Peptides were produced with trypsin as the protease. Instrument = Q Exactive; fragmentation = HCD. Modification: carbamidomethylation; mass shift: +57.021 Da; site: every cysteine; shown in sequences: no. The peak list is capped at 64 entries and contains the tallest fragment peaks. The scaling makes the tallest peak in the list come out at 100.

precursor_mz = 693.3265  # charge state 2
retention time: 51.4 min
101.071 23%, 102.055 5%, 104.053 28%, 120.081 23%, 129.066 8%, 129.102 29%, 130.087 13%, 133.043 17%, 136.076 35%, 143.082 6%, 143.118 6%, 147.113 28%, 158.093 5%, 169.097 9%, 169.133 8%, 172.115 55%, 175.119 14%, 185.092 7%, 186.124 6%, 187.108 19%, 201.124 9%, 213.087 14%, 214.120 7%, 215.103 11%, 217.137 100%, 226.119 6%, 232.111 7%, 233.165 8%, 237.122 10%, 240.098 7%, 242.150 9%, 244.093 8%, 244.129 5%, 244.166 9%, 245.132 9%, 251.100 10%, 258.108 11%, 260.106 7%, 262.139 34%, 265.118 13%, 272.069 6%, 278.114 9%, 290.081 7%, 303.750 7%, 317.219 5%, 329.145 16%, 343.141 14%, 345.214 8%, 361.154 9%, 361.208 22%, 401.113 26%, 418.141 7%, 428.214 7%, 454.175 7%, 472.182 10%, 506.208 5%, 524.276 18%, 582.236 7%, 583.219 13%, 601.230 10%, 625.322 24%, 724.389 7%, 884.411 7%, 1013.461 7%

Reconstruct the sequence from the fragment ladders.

Since the precursor at m/z 693.3265 has charge 2+, its neutral mass is 1384.638 Da.

y series, read from the C-terminus, starting from water plus a proton (19.018):
y1 147.113: +128.095 = K
y2 262.139: +115.026 = D
y3 361.208: +99.069 = V
y4 524.276: +163.068 = Y
y5 625.322: +101.046 = T
y6 724.389: +99.067 = V
y7 884.411: +160.022 = C(+57.02)
y8 1013.461: +129.050 = E
MH+ exceeds the last y ion by 372.18, corresponding to unidentified residues

Together the steps give [372.18]ECVTYVDK, with each open stretch written as its mass.

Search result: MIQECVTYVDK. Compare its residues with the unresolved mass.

372.18 Da is MIQ, whose residues add up to 372.183.
Total: 1384.637 Da calculated, 1384.638 Da from the precursor.

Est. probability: 0.99
Identified fragments: a2+ 217.137, imm Y 136.076, y2+ 262.139, y1-H2O+ 129.102, y1+ 147.113, imm M 104.053, y5+ 625.322, imm Q 101.071, y3+ 361.208, y4+ 524.276, imm C(cam) 133.043, int. CVT-H2O 343.141, y1-NH3+ 130.087, b2+ 245.132, int. CVT 361.154, y7+ 884.411, int. QEC 418.141, y8+ 1013.461, y6+ 724.389, y2-H2O+ 244.129, imm E 102.055